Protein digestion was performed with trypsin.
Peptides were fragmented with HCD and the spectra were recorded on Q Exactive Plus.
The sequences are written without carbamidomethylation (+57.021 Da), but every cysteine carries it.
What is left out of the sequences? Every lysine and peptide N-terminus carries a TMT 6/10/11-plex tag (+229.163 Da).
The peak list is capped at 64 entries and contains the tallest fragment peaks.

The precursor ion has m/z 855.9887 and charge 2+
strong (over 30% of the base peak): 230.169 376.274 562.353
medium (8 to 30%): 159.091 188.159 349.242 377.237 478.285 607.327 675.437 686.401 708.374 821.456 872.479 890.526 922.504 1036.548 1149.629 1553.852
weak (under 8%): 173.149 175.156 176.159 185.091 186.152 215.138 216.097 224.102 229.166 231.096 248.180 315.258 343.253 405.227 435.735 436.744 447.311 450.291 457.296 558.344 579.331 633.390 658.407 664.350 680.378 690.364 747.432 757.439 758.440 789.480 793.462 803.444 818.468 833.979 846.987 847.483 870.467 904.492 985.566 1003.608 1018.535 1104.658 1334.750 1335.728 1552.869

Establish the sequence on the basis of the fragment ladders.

The precursor at m/z 855.9887 with charge 2+ has a neutral mass of 1709.963 Da.

y ladder, read from the C-terminal end, beginning with water plus a proton (19.018):
y1 376.274: +357.256 = K(+229.16)
y2 562.353: +186.079 = W
y3 675.437: +113.084 = L/I
y4 789.480: +114.043 = N
y5 890.526: +101.046 = T
y6 1003.608: +113.082 = L/I
y7 1104.658: +101.050 = T
y9 1334.750: +230.092 = possibly E + T, or M + V
Last y ion to whole peptide (MH+): 376.22 = F with the terminal +229.16

b ladder from the N-terminus, baseline proton = 1.007:
b1 377.237: +376.230 = F with the terminal +229.16
b2 478.285: +101.048 = T
b3 607.327: +129.042 = E
b4 708.374: +101.047 = T
b5 821.456: +113.082 = L/I
b6 922.504: +101.048 = T
b7 1036.548: +114.044 = N
b8 1149.629: +113.081 = L/I
Beyond the last b ion, up to the whole peptide (MH+, less water): 543.33 = possibly K(+229.16) + W

The matching peptide is FTETLTNIWK; 1709.976 Da is its calculated mass. These steps cannot tell L from I.

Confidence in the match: 99%
Labelled peaks: {"159.091": "imm W", "215.138": "internal-TL", "216.097": "internal-TN", "230.169": "tag ion", "231.096": "internal-TE", "349.242": "a(1)", "376.274": "y(1)", "377.237": "b(1)", "450.291": "a(2)", "478.285": "b(2)", "562.353": "y(2)", "579.331": "a(3)", "607.327": "b(3)", "658.407": "y(3)-17", "675.437": "y(3)", "680.378": "a(4)", "690.364": "b(4)-18", "708.374": "b(4)", "789.480": "y(4)", "793.462": "a(5)", "803.444": "b(5)-18", "821.456": "b(5)", "846.987": "precursor-18^2", "847.483": "precursor-17^2", "890.526": "y(5)", "904.492": "b(6)-18", "922.504": "b(6)", "1003.608": "y(6)", "1018.535": "b(7)-18", "1036.548": "b(7)", "1104.658": "y(7)", "1149.629": "b(8)", "1334.750": "y(9)"}